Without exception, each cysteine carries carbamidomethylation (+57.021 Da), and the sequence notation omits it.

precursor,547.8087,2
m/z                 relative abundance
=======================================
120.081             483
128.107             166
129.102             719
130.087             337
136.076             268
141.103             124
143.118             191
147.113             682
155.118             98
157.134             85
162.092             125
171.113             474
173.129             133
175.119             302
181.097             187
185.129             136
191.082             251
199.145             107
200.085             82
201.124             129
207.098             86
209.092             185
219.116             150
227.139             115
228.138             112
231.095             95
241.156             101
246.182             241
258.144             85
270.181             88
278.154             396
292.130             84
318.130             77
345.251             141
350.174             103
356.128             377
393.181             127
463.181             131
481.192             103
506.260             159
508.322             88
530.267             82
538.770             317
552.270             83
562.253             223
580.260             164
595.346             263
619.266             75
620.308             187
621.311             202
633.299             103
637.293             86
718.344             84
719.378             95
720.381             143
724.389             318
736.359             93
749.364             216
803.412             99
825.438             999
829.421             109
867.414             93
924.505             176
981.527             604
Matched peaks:
ion	m/z
y1	147.11
y2	246.18
y3	345.25
y5	595.35
y6	724.39
y7	825.44
y8	924.51
y9	981.53
b2	171.11
b3	270.18
y1-H2O	129.10
y1-NH3	130.09
a2	143.12
internal GVT	258.14
internal TES	318.13
internal SYV	350.17
internal TESY	481.19
Y immonium	136.08
First choice: LGVTESYVVK (confidence 99%)
Modified residues: none | Chemical formula: C50H83N11O16 | Theoretical neutral mass: 1093.6019 Da | Mass error: +0.8 ppm | Intensity explained: 45% | Bonds covered: 8 of 9 | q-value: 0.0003 | Neutral mass: 1093.603 Da

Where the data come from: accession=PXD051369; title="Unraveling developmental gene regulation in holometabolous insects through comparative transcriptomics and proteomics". Biological source: Bombyx mori. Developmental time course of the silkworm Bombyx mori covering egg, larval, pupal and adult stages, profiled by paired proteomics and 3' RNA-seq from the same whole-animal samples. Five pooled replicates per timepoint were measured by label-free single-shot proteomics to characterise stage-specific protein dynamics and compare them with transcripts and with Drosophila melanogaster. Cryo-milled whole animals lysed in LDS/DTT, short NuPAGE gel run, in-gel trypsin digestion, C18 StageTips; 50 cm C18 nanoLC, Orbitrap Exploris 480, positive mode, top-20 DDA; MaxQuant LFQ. Conditions of this sample: material: whole animal; time: pupa, day 3 post-pupation; stage: pupa. The protein sample was treated with trypsin for digestion. Instrument: Orbitrap Exploris 480 (fragmentation by HCD).